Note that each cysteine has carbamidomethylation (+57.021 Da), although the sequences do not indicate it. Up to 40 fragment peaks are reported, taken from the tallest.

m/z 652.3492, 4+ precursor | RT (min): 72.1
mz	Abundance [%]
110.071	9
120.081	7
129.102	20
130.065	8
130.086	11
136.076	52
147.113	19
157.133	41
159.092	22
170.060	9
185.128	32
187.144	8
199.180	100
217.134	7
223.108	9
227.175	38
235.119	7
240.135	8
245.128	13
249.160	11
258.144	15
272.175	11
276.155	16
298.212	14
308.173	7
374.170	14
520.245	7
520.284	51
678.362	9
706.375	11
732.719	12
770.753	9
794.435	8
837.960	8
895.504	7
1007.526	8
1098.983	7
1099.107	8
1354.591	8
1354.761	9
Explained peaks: 199.18 = a2, 136.08 = immonium Y, 157.13 = LA-CO internal, 227.18 = b2, 185.13 = LA internal, 159.09 = immonium W, 129.10 = y1-H2O, 147.11 = y1, 276.16 = y2, 258.14 = y2-H2O, 298.21 = b3, 374.17 = PFE internal, 245.13 = PF internal, 130.09 = y1-NH3, 110.07 = immonium H, 217.13 = PF-CO internal, 235.12 = PH internal, 120.08 = immonium F, 308.17 = GHI internal
Sequences that fit:
1. LLALYN(deam)QGHIKPHIDSVWPFEK | speculative
2. LLALYNQ(deam)GHIKPHIDSVWPFEK | speculative
Measured neutral mass: 2605.368 Da

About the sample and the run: The biological material was derived from Homo sapiens. Conditions of this sample: clinical group: histologically normal; time: adult; material: adrenal gland; extract: SDS-PAGE gel protein fractionation; method: gel fractionation, LTQ Orbitrap Elite; fraction: 15. Proteins were subjected to digestion with trypsin. Acquired with HCD fragmentation.